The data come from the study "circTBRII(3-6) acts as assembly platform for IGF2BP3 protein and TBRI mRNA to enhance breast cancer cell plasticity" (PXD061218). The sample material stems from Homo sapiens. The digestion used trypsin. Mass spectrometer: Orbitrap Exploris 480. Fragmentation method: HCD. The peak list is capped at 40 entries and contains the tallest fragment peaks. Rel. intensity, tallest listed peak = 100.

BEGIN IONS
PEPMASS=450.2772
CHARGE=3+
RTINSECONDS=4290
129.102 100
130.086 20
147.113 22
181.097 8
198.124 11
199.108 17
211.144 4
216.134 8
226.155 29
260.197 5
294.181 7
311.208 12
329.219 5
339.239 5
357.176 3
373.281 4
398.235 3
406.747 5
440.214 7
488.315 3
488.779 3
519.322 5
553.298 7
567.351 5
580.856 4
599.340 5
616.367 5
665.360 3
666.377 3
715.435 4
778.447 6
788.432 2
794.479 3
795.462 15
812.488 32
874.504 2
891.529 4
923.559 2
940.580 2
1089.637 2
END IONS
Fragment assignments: -
Top hit: no confident match